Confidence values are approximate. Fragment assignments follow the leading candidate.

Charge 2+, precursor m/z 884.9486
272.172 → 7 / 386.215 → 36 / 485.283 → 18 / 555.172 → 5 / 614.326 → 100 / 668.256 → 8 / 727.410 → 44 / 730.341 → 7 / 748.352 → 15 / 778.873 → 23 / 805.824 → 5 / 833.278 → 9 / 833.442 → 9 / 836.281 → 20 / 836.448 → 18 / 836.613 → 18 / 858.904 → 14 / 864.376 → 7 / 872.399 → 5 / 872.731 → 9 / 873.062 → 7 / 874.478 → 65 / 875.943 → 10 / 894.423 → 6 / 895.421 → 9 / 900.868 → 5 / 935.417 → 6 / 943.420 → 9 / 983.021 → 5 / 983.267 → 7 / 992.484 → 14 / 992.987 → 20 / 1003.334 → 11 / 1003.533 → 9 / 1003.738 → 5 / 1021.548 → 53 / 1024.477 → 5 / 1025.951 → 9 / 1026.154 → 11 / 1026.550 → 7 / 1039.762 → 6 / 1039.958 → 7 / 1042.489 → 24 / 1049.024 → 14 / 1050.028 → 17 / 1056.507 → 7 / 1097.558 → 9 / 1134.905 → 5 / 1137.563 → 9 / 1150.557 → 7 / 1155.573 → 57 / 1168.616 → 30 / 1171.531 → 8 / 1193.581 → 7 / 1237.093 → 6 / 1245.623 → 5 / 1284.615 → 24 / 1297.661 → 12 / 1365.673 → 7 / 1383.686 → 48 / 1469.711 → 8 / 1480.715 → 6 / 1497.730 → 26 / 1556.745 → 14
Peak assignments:
m/z 272.172: y2 +PR
m/z 386.215: y3 +N
m/z 485.283: y4 +V
m/z 614.326: y5 +E
m/z 727.410: y6 +I
m/z 874.478: y7 +F
m/z 1021.548: y8 +F
m/z 1168.616: y9 +F
m/z 1297.661: y10 +E
m/z 1469.711: y12 +GD
m/z 1556.745: y13 +S
m/z 778.873: y13++
m/z 748.352: b7
m/z 895.421: b8 +F
m/z 1042.489: b9 +F
m/z 1155.573: b10 +I
m/z 1284.615: b11 +E
m/z 1383.686: b12 +V
m/z 1497.730: b13 +N
m/z 1003.533: y8-H2O
m/z 730.341: b7-H2O
m/z 1024.477: b9-H2O
m/z 1137.563: b10-H2O
m/z 1365.673: b12-H2O
m/z 875.943: precursor-H2O++
Possible peptides:
1. LVSGDEFFFIEVNPR: 99%
Molecular formula: C83H121N19O24; Theoretical neutral mass: 1767.8832 Da; Error: -0.3 ppm; Share of listed intensity explained: 65%; Backbone bonds with an ion: 11 of 14; Taxon: Staphylococcus aureus; Measured neutral mass: 1767.883 Da; Termini: one end was not made by the enzyme; Order not shown by the fragments: L1-V2, G4-D5, P14-R15

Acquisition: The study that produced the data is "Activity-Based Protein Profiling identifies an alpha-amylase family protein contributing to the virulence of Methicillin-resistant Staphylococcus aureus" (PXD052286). In terms of species, the sample is from Staphylococcus aureus. Live cells labelled with biotinylated probes (2 µM) or DMSO, lysed in RIPA, streptavidin enrichment, on-bead trypsin digestion, C18 cleanup; nanoLC C18 60 min gradient, Orbitrap Exploris 480 DDA Top20; Proteome Discoverer 2.5. Peptides were generated by digestion with trypsin. Spectra were acquired by CID fragmentation.